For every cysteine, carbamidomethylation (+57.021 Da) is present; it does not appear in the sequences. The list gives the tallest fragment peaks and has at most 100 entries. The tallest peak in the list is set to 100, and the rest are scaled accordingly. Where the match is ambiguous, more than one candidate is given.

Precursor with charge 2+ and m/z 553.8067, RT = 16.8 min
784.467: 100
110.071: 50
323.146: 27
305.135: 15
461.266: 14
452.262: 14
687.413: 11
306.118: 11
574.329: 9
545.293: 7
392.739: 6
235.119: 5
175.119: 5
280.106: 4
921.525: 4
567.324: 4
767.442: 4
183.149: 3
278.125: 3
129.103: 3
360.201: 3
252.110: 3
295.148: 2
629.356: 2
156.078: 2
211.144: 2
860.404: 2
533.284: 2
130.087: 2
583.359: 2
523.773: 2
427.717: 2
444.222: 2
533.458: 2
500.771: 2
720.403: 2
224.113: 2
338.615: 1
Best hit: ANHPLLTGQR
Estimated probability: 99%
Other possibilities: nothing close
Modified residues: none
Monoisotopic mass: 1105.5992 Da
Bonds covered: 6 of 9
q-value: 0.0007
Order taken from the database: A1-N2, L6-T7, G8-Q9
Explained peaks:
y1	175.119
y3	360.201
y5	574.329
y6	687.413
y7	784.467
y7^2	392.739
y8	921.525
y8^2	461.266
b3	323.146
b5	533.284
y4-NH3	444.222
y7-NH3	767.442
y8-H2O^2	452.262
b3-H2O	305.135
b3-NH3	306.118
a3	295.148
prec-NH3^2	545.293
int. PL-CO	183.149
int. PL	211.144
int. NH-CO	224.113
int. HP	235.119
int. NH	252.110
imm H	110.071

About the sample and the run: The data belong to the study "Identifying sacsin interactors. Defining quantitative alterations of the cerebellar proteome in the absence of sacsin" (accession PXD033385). Organisms in this study: Homo sapiens and Mus musculus. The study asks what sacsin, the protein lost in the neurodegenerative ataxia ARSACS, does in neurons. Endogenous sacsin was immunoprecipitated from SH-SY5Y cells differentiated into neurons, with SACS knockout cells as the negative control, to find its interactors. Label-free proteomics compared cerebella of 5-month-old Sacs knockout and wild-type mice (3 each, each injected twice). Sample details: strain: C57BL/6; material: cerebellum; genotype: Sacs knockout; extract: whole tissue lysate (8 M urea); method: Orbitrap Exploris 480. Cleaved with trypsin. Fragmentation technique: HCD.